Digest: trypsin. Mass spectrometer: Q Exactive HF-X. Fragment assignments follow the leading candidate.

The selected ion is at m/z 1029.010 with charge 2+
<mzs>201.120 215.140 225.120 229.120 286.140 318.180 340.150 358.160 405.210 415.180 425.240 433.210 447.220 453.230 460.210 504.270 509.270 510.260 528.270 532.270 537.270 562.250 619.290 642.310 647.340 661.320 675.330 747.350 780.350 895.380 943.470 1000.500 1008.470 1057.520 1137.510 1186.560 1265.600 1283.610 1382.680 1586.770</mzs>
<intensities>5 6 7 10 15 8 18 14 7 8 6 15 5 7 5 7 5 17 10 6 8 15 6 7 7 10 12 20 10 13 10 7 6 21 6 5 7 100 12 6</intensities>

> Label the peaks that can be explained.
ion	m/z
a2	215.140
b2-H2O	225.120
internal ID	229.120
internal DLG	286.140
internal LGF	318.180
b3-H2O	340.150
b3	358.160
internal ADDI	415.180
internal DLGF	433.210
b4-H2O	453.230
y4	504.270
b5-H2O	510.260
b5	528.270
internal PEGGPV	537.270
y5	619.290
y13^2+	642.310
a6	647.340
b6	675.330
y7	747.350
y9	943.470
b9	1000.500
b10	1057.520
y12	1186.560
y13-H2O	1265.600
y13	1283.610
y14	1382.680
y16	1586.770

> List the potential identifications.
EIDLGFVPEGGPVGADDIEK
Conf.: firm